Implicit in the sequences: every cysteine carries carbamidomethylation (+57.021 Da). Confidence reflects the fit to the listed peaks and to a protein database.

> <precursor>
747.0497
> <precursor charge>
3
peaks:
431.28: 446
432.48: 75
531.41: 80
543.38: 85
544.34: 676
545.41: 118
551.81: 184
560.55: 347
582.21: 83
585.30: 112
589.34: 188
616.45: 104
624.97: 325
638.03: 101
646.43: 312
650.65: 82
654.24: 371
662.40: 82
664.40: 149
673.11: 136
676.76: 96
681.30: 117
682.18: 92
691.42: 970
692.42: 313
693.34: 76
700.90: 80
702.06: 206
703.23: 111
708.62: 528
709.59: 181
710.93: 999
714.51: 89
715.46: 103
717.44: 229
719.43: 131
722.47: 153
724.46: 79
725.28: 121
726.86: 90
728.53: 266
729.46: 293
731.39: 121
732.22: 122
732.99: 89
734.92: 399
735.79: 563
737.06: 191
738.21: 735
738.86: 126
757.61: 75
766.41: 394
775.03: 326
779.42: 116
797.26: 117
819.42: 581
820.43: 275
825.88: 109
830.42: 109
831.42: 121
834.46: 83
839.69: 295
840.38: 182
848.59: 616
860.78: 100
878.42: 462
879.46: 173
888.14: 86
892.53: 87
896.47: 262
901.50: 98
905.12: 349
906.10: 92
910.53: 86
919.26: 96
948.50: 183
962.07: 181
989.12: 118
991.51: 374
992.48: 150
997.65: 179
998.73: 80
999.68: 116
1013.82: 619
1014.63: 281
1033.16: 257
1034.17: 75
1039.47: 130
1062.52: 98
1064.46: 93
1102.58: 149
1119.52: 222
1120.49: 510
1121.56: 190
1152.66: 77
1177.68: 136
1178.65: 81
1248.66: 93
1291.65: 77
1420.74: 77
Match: SLQESQEFLDALNFLRSNK
Estimated probability: 90%
PTMs: none; Monoisotopic mass: 2238.1281 Da; Explained intensity: 16%; Cleavages seen: 5 of 18; Source protein: DUF4378 domain-containing protein (KP509_18G013200, A0A8T2SNG1); Taxon: Ceratopteris richardii; Measured neutral mass: 2238.127 Da; Order taken from the database: S1-E7, L9-A11, F14-K19
Annotated peaks: y11+++ 431.28; y10++ or b10++ 589.34; b11++ 624.97; b12++ 681.30; y12++ 719.43; b13++ 738.21; y7 878.42; y7 isotope 879.46; y8 991.51; y8 isotope 992.48; b9 or y9 1062.52; y10 or b10 1177.68; b11 1248.66; y12-NH3 1420.74

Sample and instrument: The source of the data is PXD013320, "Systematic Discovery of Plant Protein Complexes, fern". Organism: Ceratopteris richardii. Recorded for this sample: run type: fraction series; material: frond extract; extract: native extract, size exclusion chromatography. Enzyme: trypsin. Instrument = Orbitrap Fusion. Fragment masses are of low resolution, good to about 0.5 m/z.